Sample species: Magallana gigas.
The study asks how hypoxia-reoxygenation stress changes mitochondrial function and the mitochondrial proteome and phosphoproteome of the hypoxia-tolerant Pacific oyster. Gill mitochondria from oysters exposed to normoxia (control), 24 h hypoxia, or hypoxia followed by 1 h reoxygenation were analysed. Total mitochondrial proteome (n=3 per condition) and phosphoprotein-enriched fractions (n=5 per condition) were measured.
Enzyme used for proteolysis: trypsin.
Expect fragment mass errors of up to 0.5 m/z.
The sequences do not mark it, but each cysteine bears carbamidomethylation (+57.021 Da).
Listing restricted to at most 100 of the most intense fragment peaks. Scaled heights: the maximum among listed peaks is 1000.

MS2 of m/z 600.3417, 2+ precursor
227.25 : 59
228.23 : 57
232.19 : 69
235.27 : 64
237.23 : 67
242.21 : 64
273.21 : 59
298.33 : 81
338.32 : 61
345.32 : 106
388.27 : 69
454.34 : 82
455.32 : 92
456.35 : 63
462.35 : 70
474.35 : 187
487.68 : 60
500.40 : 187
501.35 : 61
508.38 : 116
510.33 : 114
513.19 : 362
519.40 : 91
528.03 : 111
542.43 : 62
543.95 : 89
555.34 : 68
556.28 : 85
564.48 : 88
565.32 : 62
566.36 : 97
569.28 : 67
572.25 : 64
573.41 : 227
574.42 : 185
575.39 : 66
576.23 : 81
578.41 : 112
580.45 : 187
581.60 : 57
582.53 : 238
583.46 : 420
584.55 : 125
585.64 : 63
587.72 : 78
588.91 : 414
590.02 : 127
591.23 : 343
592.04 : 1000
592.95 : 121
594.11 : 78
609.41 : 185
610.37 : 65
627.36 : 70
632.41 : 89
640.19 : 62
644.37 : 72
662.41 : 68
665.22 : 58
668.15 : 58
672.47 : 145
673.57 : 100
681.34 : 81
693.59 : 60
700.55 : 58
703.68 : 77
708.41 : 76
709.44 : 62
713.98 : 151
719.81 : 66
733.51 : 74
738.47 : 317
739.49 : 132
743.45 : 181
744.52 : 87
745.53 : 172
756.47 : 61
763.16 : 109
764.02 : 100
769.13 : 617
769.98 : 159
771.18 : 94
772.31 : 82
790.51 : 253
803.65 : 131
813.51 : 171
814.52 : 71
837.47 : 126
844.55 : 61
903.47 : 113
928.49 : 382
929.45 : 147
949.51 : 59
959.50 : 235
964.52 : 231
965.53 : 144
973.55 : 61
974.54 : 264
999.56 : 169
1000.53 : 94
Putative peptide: SIAGQAVVELGR
Assignment confidence: 0.99
Mods: none
Monoisotopic mass: 1198.6670 Da
Precursor error: +1.6 ppm
Share of listed intensity explained: 23%
Bonds covered: 8 of 11
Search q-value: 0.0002
Protein: Beta-hexosaminidase bacterial type N-terminal domain-containing protein (A0A8W8HZ24)
Protein's organism: Magallana gigas
Stretches of unproven order: S1-I2, G4-Q5, G11-R12
What each peak is:
928.49	y9
591.23	p-H2O++
573.41	y5
500.40	y10++
474.35	y4
609.41	b7-H2O
743.45	y7
999.56	y10
929.45	y9 iso1
672.47	y6
837.47	b9-H2O
510.33	b6-H2O
345.32	y3
1000.53	y10 iso1
744.52	y7 iso1
556.28	y5-NH3
708.41	b8-H2O
627.36	b7
232.19	y2
555.34	y5-H2O